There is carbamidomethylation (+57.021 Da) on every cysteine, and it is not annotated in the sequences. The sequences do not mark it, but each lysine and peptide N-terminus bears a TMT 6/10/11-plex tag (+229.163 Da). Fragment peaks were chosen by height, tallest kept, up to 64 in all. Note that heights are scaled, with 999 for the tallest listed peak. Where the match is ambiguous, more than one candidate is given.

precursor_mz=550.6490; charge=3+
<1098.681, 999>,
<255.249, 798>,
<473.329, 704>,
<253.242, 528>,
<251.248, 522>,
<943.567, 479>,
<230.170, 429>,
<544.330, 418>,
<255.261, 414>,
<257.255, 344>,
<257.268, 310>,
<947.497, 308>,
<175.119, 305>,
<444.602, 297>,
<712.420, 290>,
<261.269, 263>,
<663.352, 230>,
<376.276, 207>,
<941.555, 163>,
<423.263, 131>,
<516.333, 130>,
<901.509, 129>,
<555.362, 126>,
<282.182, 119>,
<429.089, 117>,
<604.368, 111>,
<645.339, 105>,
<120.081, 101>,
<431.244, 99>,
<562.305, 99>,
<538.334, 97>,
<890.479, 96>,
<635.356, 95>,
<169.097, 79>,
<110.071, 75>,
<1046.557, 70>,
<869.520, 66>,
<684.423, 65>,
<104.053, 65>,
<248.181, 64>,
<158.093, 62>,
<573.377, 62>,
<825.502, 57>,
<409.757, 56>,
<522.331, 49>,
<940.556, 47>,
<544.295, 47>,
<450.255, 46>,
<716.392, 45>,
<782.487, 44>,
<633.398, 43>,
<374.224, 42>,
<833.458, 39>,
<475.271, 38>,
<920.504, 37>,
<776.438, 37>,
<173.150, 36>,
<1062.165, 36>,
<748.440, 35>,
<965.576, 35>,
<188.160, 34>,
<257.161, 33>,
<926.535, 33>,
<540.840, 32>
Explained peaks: 376.276: y1 +K; 473.329: y2 +P; 604.368: y3 +M; 374.224: b2 +GS; 475.271: b3 +T; 562.305: b4 +S; 663.352: b5 +T; 776.438: b6 +L; 833.458: b7 +G; 890.479: b8 +G; 947.497: b9 +G; 544.295: b4-H2O; 645.339: b5-H2O; 635.356: a5; 748.440: a6; 104.053: imm(M); 230.170: tag ion
Proposed sequence: GSTSTLGGGVMPK (confidence 99%)
PTMs: only the fixed ones | Calculated mass: 1648.9224 Da | Explained intensity: 24% | Bond coverage: 11 of 12 | Protein: Protein disulfide-isomerase A6 (A0A3Q2C8E9) | Organism: Cyprinodon variegatus | Order taken from the database: G1-S2

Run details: The sample originates from Cyprinodon variegatus. The sample: run type: fraction series; material: liver; sex: male; TMT mix: 5 ethinyl estradiol 100 ng/L pools and 5 solvent control (DMSO) pools; time: 7 days exposure. Digestion of the proteins employed trypsin. These spectra were measured on LTQ Orbitrap Elite.